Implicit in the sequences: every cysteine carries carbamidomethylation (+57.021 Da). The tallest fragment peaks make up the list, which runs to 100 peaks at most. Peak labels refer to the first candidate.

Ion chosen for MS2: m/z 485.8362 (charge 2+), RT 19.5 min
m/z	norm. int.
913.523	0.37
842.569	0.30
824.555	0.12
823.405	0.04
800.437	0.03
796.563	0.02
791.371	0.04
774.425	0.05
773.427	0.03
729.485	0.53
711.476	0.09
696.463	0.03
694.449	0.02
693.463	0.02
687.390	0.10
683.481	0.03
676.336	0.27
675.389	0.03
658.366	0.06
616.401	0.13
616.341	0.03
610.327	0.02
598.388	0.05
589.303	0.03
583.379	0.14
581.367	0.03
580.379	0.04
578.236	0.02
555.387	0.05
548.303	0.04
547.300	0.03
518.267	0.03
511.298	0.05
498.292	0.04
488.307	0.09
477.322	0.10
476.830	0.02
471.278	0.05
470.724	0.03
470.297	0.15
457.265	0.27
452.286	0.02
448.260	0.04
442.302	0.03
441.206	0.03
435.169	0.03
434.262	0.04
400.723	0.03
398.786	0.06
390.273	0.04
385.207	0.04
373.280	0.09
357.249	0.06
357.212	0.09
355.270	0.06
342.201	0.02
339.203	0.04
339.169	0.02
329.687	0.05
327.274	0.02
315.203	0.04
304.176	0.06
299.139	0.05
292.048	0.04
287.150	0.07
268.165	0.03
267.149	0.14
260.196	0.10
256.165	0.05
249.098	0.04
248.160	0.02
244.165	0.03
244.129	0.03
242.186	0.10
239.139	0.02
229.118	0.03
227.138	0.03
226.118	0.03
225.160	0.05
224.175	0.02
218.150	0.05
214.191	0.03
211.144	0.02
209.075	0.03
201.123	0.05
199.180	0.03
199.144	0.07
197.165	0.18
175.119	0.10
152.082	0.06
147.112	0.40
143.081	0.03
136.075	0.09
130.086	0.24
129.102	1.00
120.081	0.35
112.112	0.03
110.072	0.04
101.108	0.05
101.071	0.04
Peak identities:
m/z 147.112: y(1)
m/z 260.196: y(2)
m/z 373.280: y(3)
m/z 488.307: y(4)
m/z 616.401: y(5)
m/z 729.485: y(6)
m/z 842.569: y(7)
m/z 242.186: b(2)
m/z 355.270: b(3)
m/z 598.388: b(5)
m/z 711.476: b(6)
m/z 824.555: b(7)
m/z 129.102: y(1)-H2O
m/z 130.086: y(1)-NH3
m/z 470.297: y(4)-H2O
m/z 471.278: y(4)-NH3
m/z 224.175: b(2)-H2O
m/z 225.160: b(2)-NH3
m/z 580.379: b(5)-H2O
m/z 581.367: b(5)-NH3
m/z 693.463: b(6)-H2O
m/z 694.449: b(6)-NH3
m/z 101.108: a(1)
m/z 214.191: a(2)
m/z 327.274: a(3)
m/z 683.481: a(6)
m/z 796.563: a(7)
m/z 476.830: precursor-H2O²⁺
m/z 477.322: precursor-NH3²⁺
m/z 342.201: int DIL
m/z 357.212: int IKD
Match: KIIKDILK
Match probability: 0.99
Alternative assignments: nothing close
Mods: none | Elemental formula: C46H87N11O11 | Calculated monoisotopic mass: 969.6587 Da | Precursor mass error: -0.8 ppm | Cleavages seen: 7 of 7 | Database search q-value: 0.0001 | Stretches of unproven order: none
Looks chimeric with: FFSAQTNR (2+, m/z 485.74): y(1) 175.119, y(4) 518.267, y(5) 589.303, y(6) 676.336, y(7) 823.405

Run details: Sample: Homo sapiens. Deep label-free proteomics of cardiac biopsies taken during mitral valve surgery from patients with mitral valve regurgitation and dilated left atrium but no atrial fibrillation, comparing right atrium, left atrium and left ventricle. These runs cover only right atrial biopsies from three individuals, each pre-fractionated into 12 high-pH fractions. Proteins were subjected to digestion with trypsin. How were the spectra acquired? On Q Exactive, using HCD.